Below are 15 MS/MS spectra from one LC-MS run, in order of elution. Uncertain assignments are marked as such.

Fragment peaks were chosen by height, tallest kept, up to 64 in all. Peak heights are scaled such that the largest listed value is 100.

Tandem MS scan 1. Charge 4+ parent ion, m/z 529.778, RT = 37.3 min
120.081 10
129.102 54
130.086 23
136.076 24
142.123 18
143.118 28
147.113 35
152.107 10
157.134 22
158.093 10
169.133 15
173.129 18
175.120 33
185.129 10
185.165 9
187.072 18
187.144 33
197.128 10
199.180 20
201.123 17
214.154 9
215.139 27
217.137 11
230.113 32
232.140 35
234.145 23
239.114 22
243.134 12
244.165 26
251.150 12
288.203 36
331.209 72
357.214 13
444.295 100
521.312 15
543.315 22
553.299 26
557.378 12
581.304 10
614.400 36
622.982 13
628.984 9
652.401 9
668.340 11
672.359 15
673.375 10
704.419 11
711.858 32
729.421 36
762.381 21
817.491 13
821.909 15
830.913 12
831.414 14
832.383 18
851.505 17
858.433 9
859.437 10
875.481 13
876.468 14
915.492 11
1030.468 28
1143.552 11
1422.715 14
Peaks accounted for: y1 +K = 147.113 | y2 +S = 234.145 | y5 +K(me)YL = 652.401 | y7 +AQ = 851.505 | y12 = 1422.715 | y12^2+ = 711.858 | y13^2+ +T = 762.381 | y14^2+ +H = 830.913 | y17^3+ +TQI = 668.340 | b2 +LT = 215.139 | y1-H2O = 129.102 | y1-NH3 = 130.086 | y14-H2O^2+ = 821.909 | b2-H2O = 197.128 | a2 = 187.144 | Y immonium = 136.076 | y14^2+ isotope = 831.414
Possible peptides:
#1 LTQIHTPDETEAQK(me)YLSK 0.85
Chemical formula: C93H150N24O32; Intensity explained: 28%; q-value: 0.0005

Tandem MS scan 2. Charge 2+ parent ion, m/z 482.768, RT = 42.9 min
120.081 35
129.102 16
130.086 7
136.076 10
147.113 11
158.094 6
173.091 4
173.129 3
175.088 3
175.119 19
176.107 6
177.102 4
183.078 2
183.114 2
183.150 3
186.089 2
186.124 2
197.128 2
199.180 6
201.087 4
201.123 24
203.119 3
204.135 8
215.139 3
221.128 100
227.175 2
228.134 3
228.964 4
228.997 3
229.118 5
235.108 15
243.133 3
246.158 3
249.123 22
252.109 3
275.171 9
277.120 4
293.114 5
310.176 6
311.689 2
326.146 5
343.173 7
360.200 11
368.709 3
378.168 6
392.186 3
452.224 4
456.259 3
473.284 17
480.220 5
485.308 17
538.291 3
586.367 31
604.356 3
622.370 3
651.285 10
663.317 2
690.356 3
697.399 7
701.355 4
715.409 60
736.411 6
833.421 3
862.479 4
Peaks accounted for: y1 +K = 147.113 | y2 +G = 204.135 | y3 +A = 275.171 | y5 +PL = 485.308 | y6 +H = 622.370 | y6^2+ = 311.689 | y7 +N = 736.411 | y7^2+ = 368.709 | b2 +DL = 229.118 | b4 +NH = 480.220 | b6 +PL = 690.356 | y1-H2O = 129.102 | y1-NH3 = 130.086 | y2-H2O = 186.124 | y7-NH3^2+ = 360.200 | a2 = 201.123 | a4 = 452.224
Possible peptides:
#1 DLNHPLAGK 0.90
Chemical formula: C42H69N13O13; Intensity explained: 23%; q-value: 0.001

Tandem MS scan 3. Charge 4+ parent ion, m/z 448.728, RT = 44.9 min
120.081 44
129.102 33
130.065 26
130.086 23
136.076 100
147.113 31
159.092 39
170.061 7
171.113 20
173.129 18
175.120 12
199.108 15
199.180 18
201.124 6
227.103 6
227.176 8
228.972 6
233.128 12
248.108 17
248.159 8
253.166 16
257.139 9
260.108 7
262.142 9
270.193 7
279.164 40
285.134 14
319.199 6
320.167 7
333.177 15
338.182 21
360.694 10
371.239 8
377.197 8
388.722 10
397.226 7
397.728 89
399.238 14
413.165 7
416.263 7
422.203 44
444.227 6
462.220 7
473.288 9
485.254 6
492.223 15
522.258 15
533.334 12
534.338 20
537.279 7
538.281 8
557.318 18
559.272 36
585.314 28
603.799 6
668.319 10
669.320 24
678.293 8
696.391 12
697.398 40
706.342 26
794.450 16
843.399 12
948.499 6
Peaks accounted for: y1 +K = 147.113 | y2 +D = 262.142 | y3 +A = 333.177 | y4 +E = 462.220 | y5 +P = 559.272 | y6 +F = 706.342 | y7 +H = 843.399 | y7^2+ = 422.203 | y9^2+ +SI = 522.258 | y10^2+ +Y = 603.799 | b2 +LR = 270.193 | b3 +E = 399.238 | b4 +W = 585.314 | b7 +YSI = 948.499 | y1-H2O = 129.102 | y1-NH3 = 130.086 | b2-NH3 = 253.166 | a3 = 371.239 | a4 = 557.318 | internal-SI-CO = 173.129 | internal-PE-CO = 199.108 | internal-SI = 201.124 | internal-PE = 227.103 | internal-HF-CO = 257.139 | internal-HF = 285.134 | internal-SIH = 338.182 | internal-PEAD = 413.165 | internal-SIHF = 485.254 | F immonium = 120.081 | Y immonium = 136.076 | W immonium = 159.092
Possible peptides:
#1 LREWYSIHFPEADK at M+1 0.99
Chemical formula: C84H119N21O23; Intensity explained: 56%; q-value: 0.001

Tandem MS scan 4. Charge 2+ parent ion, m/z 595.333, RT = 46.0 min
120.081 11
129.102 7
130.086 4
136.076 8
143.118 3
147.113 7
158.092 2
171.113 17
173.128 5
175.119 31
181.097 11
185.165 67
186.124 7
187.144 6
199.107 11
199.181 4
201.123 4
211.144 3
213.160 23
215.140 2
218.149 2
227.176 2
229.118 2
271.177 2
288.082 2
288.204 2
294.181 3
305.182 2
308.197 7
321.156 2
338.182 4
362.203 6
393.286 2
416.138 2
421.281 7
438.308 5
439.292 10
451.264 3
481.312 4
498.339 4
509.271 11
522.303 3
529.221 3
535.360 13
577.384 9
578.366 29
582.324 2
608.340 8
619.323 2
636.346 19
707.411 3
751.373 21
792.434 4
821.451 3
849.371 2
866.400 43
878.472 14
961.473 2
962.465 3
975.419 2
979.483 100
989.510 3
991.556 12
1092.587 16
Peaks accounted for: y1 +K = 147.113 | y2 +A = 218.149 | y3 +S = 305.182 | y4 +G = 362.203 | y5 +F = 509.271 | y6 +V = 608.340 | y7 +V = 707.411 | y8 +N = 821.451 | y9 +G = 878.472 | y10 +L = 991.556 | b2 +PT = 199.107 | b6 = 582.324 | y1-H2O = 129.102 | y1-NH3 = 130.086 | y2-NH3 = 201.123 | b2-H2O = 181.097 | b3-H2O = 294.181 | a2 = 171.113 | F immonium = 120.081
Possible peptides:
#1 PTLGNVVFGSAK 0.99
Chemical formula: C54H88N14O16; Intensity explained: 21%; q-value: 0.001

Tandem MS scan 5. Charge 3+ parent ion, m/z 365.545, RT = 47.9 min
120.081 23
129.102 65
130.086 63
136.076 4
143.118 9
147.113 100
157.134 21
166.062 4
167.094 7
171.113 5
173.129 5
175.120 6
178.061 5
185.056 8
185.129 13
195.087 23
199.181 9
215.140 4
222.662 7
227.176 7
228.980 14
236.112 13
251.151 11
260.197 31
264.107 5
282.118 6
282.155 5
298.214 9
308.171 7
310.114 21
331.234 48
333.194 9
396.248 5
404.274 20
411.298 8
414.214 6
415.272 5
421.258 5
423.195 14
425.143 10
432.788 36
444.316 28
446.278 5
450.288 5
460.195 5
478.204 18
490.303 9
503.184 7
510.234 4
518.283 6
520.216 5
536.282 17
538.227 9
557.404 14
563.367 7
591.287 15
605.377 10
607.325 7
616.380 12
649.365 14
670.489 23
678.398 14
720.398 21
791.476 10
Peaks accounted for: y1 +K = 147.113 | y2 +I = 260.197 | y3 +A = 331.234 | y4 +L = 444.316 | y4^2+ = 222.662 | y5 +L = 557.404 | y6 +L = 670.489 | y7^2+ +H = 404.274 | y8^2+ +G = 432.788 | y9^2+ +N(deam) = 490.303 | b4 = 425.143 | b5 +L = 538.227 | y1-H2O = 129.102 | y1-NH3 = 130.086 | b5-H2O = 520.216 | a5 = 510.234 | internal-LA-CO = 157.134 | internal-GH-CO = 167.094 | internal-LA = 185.129 | internal-GH = 195.087 | internal-LL-CO = 199.181 | internal-LL = 227.176 | internal-HL = 251.151 | internal-LLA = 298.214 | internal-GHL = 308.171 | internal-N(deam)GH = 310.114 | internal-LLLA = 411.298 | internal-GHLL = 421.258
Possible peptides:
#1 DN(deam)GHLLLAIK 0.99
Chemical formula: C49H83N13O15; Intensity explained: 65%; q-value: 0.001

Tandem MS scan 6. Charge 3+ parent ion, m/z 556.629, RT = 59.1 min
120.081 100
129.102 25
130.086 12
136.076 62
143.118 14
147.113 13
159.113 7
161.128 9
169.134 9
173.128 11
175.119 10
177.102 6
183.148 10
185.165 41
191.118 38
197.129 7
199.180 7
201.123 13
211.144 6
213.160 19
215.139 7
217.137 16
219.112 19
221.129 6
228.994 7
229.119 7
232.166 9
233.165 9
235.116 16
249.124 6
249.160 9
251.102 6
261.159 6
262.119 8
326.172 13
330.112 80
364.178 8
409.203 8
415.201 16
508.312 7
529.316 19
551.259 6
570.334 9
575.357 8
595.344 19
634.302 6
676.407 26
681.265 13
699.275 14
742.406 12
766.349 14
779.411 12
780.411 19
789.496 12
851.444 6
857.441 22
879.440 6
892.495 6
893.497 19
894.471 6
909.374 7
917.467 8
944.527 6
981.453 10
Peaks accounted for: y1 +K = 147.113 | y6 = 779.411 | y8 +SD = 981.453 | b2 +LV = 213.160 | y1-H2O = 129.102 | y1-NH3 = 130.086 | a2 = 185.165 | internal-GFG = 262.119 | F immonium = 120.081 | y6 isotope = 780.411
Possible peptides:
#1 LVVGFGLSDIEDM(ox)KK at M+1 0.35

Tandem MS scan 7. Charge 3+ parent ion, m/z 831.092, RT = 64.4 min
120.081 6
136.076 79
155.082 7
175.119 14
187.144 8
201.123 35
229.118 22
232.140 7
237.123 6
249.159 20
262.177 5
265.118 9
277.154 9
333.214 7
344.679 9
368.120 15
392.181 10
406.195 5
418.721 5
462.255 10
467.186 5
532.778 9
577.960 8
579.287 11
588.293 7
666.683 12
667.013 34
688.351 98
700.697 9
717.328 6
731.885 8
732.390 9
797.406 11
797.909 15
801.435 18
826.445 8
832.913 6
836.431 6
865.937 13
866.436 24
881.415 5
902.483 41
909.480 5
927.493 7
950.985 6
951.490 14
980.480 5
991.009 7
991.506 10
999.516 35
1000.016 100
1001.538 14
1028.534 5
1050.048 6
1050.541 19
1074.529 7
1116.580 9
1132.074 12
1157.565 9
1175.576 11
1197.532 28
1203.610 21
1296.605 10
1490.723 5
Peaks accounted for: no assignments
Possible peptides: no confident match

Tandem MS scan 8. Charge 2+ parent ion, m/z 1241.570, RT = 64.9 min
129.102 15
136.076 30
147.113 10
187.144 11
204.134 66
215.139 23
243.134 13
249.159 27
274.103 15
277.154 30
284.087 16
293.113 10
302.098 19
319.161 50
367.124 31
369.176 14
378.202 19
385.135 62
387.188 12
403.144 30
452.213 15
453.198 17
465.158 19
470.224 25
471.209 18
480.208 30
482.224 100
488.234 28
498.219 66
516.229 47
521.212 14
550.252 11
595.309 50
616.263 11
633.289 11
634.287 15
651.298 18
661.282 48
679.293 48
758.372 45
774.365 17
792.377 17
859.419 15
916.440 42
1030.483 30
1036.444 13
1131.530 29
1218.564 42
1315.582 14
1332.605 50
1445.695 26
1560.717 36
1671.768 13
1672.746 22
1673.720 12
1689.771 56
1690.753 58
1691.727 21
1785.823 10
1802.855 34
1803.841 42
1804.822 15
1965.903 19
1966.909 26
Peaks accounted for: y1 +K = 147.113 | y2 +G = 204.134 | y3 +D = 319.161 | y4 +Y = 482.224 | y5 +I = 595.309 | y6 +Y = 758.372 | y7 +T = 859.419 | y8 +G = 916.440 | y9 +N = 1030.483 | y10 +T = 1131.530 | y11 +S = 1218.564 | y12 +N = 1332.605 | y13 +L = 1445.695 | y14 +D = 1560.717 | y15 +E = 1689.771 | y16 +I = 1802.855 | y17 +Y = 1965.903 | b3 +EGD = 302.098 | b4 +T = 403.144 | b5 +L = 516.229 | b6 +Y = 679.293 | b7 +I = 792.377 | b9 +ED = 1036.444 | y1-H2O = 129.102 | y12-NH3 = 1315.582 | y15-NH3 = 1672.746 | y16-NH3 = 1785.823 | b3-H2O = 284.087 | b4-H2O = 385.135 | b5-H2O = 498.219 | b6-H2O = 661.282 | b7-H2O = 774.365 | a3 = 274.103 | a5 = 488.234 | a6 = 651.298 | internal-TL-CO = 187.144 | internal-TL = 215.139 | internal-IE = 243.134 | internal-LY-CO = 249.159 | internal-LY = 277.154 | internal-TLY = 378.202 | internal-GDTL = 387.188 | Y immonium = 136.076 | y17 isotope = 1966.909
Possible peptides:
#1 EGDTLYIEDLNSTNGTYIYDGK at M+1 0.99
Chemical formula: C108H161N25O42; Intensity explained: 78%; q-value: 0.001

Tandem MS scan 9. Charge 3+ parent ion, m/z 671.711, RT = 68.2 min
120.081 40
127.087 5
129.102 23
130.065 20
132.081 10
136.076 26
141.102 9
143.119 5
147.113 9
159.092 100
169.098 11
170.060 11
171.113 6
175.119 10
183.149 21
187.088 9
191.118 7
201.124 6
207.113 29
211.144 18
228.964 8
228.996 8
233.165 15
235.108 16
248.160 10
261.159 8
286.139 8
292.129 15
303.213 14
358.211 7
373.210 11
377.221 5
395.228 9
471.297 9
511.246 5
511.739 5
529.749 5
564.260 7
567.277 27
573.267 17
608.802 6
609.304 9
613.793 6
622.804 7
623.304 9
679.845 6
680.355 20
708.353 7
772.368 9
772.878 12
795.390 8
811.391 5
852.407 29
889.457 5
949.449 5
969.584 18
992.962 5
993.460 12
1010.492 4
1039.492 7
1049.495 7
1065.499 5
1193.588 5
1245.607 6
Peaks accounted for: y1 +R = 175.119 | y9 = 969.584 | a2 = 191.118 | F immonium = 120.081
Possible peptides:
#1 AFPASVN(deam)DLKPAAVVFPLR 0.35

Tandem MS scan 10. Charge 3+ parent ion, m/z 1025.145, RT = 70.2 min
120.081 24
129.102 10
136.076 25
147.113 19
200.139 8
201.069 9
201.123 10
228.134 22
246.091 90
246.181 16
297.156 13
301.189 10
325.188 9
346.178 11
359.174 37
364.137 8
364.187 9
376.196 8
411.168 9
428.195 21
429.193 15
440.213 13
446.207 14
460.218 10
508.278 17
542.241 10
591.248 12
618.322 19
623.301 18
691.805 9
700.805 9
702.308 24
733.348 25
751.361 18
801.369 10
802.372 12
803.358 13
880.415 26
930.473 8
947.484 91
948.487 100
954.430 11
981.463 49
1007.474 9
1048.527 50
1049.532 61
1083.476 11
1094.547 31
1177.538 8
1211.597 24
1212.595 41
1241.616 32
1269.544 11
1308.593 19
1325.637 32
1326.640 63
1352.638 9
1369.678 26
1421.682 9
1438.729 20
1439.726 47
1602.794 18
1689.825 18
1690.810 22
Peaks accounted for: y3 +NSR = 376.196 | y5 +LE = 618.322 | y6 +D = 733.348 | y7 +F = 880.415 | y8 +T = 981.463 | y9 +L = 1094.547 | y10 +F = 1241.616 | y11 +Q = 1369.678 | b9 = 954.430 | b12 +GEE = 1269.544 | y11-NH3 = 1352.638 | F immonium = 120.081
Possible peptides:
#1 GEPEAGREQGEEFSTVQFLTFDLENSR at M+1 0.90
Chemical formula: C132H198N36O49; Intensity explained: 18%; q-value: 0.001

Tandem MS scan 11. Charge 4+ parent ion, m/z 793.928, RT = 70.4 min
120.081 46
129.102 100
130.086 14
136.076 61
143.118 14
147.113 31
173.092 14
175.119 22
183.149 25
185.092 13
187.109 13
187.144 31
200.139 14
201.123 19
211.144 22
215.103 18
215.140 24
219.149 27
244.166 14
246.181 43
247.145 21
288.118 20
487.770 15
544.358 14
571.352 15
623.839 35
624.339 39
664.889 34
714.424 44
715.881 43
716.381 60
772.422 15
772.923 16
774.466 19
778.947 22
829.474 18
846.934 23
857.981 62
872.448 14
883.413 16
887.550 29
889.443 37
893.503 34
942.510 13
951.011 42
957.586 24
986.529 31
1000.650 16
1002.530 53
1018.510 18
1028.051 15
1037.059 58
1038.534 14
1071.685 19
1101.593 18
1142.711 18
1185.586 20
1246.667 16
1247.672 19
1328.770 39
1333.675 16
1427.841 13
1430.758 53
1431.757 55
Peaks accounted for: y1 +K = 147.113 | y2 +V = 246.181 | y11 = 1246.667 | y11^2+ = 623.839 | y13 +PS = 1430.758 | y13^2+ = 715.881 | y14^2+ +I = 772.422 | b2 +VD = 215.103 | y1-H2O = 129.102 | y1-NH3 = 130.086 | b11-H2O = 1185.586 | a2 = 187.109 | F immonium = 120.081 | y11^2+ isotope = 624.339 | y13^2+ isotope = 716.381 | y14^2+ isotope = 772.923 | y11 isotope = 1247.672 | y13 isotope = 1431.757
Possible peptides:
#1 VDSM(ox)ISN(deam)LTKPLVTIIPSPFSESKPIDVK 0.80
#2 VDSM(ox)ISNLTKPLVTIIPSPFSESKPIDVK at M+1 0.10
Either deamidation, or the instrument picked a heavier isotope.

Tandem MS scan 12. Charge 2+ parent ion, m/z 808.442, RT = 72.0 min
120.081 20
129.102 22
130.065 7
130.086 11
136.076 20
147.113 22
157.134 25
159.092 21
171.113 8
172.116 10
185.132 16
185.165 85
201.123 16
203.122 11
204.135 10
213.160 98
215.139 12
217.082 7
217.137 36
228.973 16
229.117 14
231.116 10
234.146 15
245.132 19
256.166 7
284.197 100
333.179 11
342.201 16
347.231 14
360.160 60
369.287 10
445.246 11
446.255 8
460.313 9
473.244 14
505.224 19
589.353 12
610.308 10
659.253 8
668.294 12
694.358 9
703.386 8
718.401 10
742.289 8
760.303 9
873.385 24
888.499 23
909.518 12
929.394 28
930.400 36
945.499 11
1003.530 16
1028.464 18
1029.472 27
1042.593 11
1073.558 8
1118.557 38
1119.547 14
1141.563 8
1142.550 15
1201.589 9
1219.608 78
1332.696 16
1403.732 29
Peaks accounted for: y1 +K = 147.113 | y2 +S = 234.146 | y3 +L = 347.231 | y5 +E(me)V = 589.353 | y6 +E = 718.401 | y8 +GL = 888.499 | y9 +D = 1003.530 | y10 +D = 1118.557 | y11 +T = 1219.608 | y11^2+ = 610.308 | y12 +I = 1332.696 | y13 +A = 1403.732 | b2 +IV = 213.160 | b3 +A = 284.197 | y1-H2O = 129.102 | y1-NH3 = 130.086 | y11-H2O = 1201.589 | a2 = 185.165 | internal-VA = 171.113 | internal-LS = 201.123 | internal-IT = 215.139 | internal-TD = 217.082
Possible peptides:
#1 IVAITDDGLEE(me)VLSK 0.55

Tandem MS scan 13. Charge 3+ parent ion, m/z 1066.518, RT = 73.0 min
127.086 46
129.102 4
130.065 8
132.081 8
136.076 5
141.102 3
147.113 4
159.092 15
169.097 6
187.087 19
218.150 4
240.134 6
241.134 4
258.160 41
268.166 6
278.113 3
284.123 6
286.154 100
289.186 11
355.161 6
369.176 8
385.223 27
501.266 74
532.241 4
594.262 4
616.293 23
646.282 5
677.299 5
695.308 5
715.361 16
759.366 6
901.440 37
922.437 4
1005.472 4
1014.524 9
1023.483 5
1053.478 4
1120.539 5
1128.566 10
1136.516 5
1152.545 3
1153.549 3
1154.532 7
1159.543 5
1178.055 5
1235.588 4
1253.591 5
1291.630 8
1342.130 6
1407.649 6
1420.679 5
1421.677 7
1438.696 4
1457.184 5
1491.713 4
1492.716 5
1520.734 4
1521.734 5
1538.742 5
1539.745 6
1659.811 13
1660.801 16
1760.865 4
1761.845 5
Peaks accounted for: y1 +K = 147.113 | y2 +A = 218.150 | y3 +A = 289.186 | y5 +PD = 501.266 | y6 +D = 616.293 | y7 +V = 715.361 | y8 +W = 901.440 | y9 +I = 1014.524 | y10 +N = 1128.566 | y11 +Y = 1291.630 | y12 +E = 1420.679 | y13 +A = 1491.713 | y15 +PA = 1659.811 | b2 +VW = 286.154 | b3 +V = 385.223 | b11 = 1153.549 | b15 = 1538.742 | y1-H2O = 129.102 | b11-NH3 = 1136.516 | b15-H2O = 1520.734 | a2 = 258.160 | internal-PA-CO = 141.102 | internal-PA = 169.097 | internal-PAA = 240.134 | internal-YN = 278.113 | internal-PDA = 284.123 | internal-PDAA = 355.161 | internal-PAAE = 369.176 | internal-PAAEY = 532.241 | internal-PAAEYN = 646.282 | Y immonium = 136.076 | W immonium = 159.092 | y12 isotope = 1421.677 | y13 isotope = 1492.716 | b15-H2O isotope = 1521.734 | b15 isotope = 1539.745 | y15 isotope = 1660.801
Possible peptides:
#1 VWVMGGTIN(deam)GHGNITPAAEYNIWVDPDAAK 0.70
#2 VWVMGGTINGHGN(deam)ITPAAEYNIWVDPDAAK 0.20
These differ only in where the modification sits.

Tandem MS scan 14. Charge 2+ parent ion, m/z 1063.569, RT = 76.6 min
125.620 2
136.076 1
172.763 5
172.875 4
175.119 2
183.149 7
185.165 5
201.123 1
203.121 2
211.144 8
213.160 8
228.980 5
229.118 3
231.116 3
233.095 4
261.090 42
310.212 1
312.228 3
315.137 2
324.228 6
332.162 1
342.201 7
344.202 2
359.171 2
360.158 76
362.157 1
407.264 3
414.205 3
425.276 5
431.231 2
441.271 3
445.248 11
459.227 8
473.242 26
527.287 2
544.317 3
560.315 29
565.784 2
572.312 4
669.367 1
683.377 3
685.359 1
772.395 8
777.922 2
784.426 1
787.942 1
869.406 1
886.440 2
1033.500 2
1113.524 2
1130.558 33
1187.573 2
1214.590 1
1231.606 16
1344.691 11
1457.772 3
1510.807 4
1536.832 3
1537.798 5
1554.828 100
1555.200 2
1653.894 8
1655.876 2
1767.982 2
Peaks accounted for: no assignments
Possible peptides: unassigned

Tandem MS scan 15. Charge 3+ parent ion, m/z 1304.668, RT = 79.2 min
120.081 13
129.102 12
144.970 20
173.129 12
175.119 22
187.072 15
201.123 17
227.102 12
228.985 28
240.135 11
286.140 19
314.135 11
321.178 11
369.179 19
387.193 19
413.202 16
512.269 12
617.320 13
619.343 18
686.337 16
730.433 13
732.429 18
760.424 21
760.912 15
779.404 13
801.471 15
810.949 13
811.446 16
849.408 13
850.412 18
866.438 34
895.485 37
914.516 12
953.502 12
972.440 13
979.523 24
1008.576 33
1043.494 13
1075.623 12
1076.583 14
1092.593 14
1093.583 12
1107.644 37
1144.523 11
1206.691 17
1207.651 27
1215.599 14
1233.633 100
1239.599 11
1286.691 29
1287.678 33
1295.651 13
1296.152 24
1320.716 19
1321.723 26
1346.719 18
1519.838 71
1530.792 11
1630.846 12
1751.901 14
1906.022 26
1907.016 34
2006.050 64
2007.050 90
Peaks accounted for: y3 +SSK = 321.178 | y12 = 1233.633 | y12^2+ = 617.320 | y13 +L = 1346.719 | b7 = 686.337 | b10 +EDI = 1043.494 | y1-H2O = 129.102
Possible peptides:
#1 ALGVETDEDITLAVSLDPQIQN(deam)ELLPSLEQASSISSK 0.35
#2 ALGVETDEDITLAVSLDPQIQ(deam)NELLPSLEQASSISSK 0.10
#3 ALGVETDEDITLAVSLDPQ(deam)IQNELLPSLEQASSISSK 0.10
#4 ALGVETDEDITLAVSLDPQIQNELLPSLEQASSISSK at M+1 0.05
Either deamidation, or the instrument picked a heavier isotope.

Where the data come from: Conditions of this sample: organism: Metallosphaera javensis; material: whole cells; treatment: none (host monoculture). For digestion, trypsin was used. Setup: Orbitrap Exploris 480, HCD.